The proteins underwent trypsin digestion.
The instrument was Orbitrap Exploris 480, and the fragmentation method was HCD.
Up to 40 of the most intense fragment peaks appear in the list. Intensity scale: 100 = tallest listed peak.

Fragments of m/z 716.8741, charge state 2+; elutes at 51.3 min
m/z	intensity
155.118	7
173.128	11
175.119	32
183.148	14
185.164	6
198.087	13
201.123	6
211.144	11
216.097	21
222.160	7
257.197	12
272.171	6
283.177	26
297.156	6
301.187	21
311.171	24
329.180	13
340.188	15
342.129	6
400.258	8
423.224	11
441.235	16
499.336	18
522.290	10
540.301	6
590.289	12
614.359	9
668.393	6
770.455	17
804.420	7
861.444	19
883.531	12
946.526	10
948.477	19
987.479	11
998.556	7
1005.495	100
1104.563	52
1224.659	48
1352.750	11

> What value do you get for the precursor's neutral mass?
1431.734 Da, calculated as (m/z − 1.00728) × 2.

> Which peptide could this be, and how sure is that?
AGSIVGSGTISNVDR (0.99)

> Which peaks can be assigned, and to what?
175.119 (y1), 590.289 (y5), 804.420 (y7), 861.444 (y8), 948.477 (y9), 1005.495 (y10), 1104.563 (y11), 216.097 (b3), 329.180 (b4), 987.479 (y10-H2O), 198.087 (b3-H2O), 311.171 (b4-H2O), 301.187 (a4), 173.128 (int(SI-CO)), 201.123 (int(SI))

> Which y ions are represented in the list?
y1, y5, y7, y8, y9, y10 and y11.